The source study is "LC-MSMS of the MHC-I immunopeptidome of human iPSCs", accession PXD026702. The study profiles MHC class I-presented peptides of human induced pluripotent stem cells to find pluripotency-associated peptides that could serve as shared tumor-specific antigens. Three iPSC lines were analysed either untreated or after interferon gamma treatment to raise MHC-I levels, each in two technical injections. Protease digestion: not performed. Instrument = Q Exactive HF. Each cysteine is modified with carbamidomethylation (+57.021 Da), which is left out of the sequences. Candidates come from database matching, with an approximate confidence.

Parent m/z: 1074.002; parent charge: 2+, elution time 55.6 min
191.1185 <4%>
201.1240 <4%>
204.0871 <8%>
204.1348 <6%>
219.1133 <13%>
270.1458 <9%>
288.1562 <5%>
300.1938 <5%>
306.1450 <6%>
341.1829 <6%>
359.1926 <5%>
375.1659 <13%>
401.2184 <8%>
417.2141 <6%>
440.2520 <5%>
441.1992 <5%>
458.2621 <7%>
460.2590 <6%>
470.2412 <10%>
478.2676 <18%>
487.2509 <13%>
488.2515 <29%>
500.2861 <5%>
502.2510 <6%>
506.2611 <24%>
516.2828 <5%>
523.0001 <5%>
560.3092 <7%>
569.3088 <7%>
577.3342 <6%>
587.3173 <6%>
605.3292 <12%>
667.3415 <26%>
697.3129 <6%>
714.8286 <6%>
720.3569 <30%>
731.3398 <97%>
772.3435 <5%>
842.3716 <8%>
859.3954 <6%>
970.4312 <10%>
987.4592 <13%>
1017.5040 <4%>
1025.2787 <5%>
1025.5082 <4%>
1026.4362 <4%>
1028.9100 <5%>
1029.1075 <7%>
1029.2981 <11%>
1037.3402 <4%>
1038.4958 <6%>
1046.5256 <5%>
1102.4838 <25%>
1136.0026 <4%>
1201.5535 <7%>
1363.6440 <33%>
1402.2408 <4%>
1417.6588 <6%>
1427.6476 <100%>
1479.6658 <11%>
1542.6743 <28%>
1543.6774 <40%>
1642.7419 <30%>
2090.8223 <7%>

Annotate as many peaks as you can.
| m/z | ion |
|---|---|
| 204.1348 | y2 |
| 487.2509 | y5 |
| 731.3398 | y7 |
| 859.3954 | y8 |
| 987.4592 | y9 |
| 1102.4838 | y10 |
| 1201.5535 | y11 |
| 1427.6476 | y13 |
| 1542.6743 | y14 |
| 219.1133 | b2 |
| 306.1450 | b3 |
| 506.2611 | b5 |
| 605.3292 | b6 |
| 720.3569 | b7 |
| 667.3415 | y7-CH4SO |
| 842.3716 | y8-NH3 |
| 970.4312 | y9-NH3 |
| 1363.6440 | y13-CH4SO |
| 375.1659 | b4-H2O |
| 488.2515 | b5-H2O |
| 587.3173 | b6-H2O |
| 1642.7419 | b15-H2O |
| 191.1185 | a2 |
| 478.2676 | a5 |
| 577.3342 | a6 |
| 201.1240 | int(SL) |
| 270.1458 | int(SSL-H2O) |
| 288.1562 | int(SSL) |
| 300.1938 | int(SLV) |
| 359.1926 | int(ASSL) |
| 441.1992 | int(VDPE) |
| 697.3129 | int(PEVDQQ) |
| 1543.6774 | y14 isotope |

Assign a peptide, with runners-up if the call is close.
* FASSLVDPEVDQQPM[Oxidation]GPEGK - secure, 99%

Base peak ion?
m/z 1427.6476 represents y13, namely the last 13 residues (PEVDQQPMGPEGK), charge 1+.

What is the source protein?
POZ-, AT hook-, and zinc finger-containing protein 1 (PATZ1, Q9HBE1), residues 668 to 687.